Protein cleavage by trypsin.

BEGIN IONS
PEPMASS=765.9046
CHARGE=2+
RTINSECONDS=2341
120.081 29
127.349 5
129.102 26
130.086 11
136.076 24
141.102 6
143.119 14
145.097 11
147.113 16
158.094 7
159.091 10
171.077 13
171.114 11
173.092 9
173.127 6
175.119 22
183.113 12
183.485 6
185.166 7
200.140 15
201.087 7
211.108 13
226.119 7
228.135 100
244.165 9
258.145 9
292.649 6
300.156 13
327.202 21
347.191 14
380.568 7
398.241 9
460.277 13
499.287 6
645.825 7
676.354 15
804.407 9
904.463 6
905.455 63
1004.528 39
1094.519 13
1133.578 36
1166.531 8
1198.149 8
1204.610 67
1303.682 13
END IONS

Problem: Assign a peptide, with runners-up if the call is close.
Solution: LNVAEVTQSEIAQ[Deamidated]K
Confidence in the match: 0.98

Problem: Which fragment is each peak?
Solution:
ion	m/z
b2+	228.135
y11+	1204.610
y8+	905.455
y9+	1004.528
y10+	1133.578
y1-H2O+	129.102
b3+	327.202
y1+	147.113
y6+	676.354
a2+	200.140
VA-CO internal	143.119
y3+	347.191
y4+	460.277
b2-NH3+	211.108
y12+	1303.682
VAE internal	300.156
y1-NH3+	130.086
VA internal	171.114
y7+	804.407
y2-H2O+	258.145
b4+	398.241
AE-CO internal	173.092
AE internal	201.087

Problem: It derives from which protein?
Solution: Alpha-parvin (PARVA, Q9NVD7), residues 141 to 154.